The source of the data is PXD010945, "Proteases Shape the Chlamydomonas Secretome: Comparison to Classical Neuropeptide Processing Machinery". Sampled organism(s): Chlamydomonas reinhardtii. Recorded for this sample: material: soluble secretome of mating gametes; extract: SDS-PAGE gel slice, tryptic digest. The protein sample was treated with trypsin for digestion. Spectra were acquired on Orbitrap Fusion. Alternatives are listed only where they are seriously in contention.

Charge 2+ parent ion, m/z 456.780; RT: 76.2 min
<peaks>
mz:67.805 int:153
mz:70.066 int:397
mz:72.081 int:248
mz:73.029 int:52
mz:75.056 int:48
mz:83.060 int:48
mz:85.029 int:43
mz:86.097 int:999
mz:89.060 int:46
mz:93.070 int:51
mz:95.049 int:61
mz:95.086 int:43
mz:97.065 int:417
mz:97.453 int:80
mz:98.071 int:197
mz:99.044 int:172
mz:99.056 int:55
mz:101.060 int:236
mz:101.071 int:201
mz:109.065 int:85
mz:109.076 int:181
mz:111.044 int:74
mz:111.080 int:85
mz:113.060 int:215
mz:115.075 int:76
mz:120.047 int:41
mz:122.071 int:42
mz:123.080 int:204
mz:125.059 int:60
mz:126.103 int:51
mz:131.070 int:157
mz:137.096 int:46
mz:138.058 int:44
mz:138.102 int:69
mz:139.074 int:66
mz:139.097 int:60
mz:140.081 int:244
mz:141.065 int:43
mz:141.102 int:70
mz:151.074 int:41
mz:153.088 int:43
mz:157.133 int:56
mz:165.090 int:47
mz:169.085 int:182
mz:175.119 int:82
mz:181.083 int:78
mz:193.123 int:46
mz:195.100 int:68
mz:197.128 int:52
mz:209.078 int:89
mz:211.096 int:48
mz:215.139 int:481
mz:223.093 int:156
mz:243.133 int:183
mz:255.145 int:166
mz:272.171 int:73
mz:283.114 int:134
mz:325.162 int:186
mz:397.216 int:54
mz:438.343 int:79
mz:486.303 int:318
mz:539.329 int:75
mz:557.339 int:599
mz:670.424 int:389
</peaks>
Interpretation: ELIATLPR
Confidence in the match: very high, 99%
Lower-ranked matches: none in contention
Theoretical neutral mass: 911.5440 Da
Intensity explained: 41%
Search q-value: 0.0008
Precursor neutral mass: 911.545 Da
Stretches of unproven order: E1-L2, T5-L6
Peak assignments: 70.066 (immonium P); 86.097 (immonium L/I); 175.119 (y1); 215.139 (a2); 243.133 (b2); 255.145 (y2-NH3); 272.171 (y2); 486.303 (y4); 539.329 (y5-H2O); 557.339 (y5); 670.424 (y6)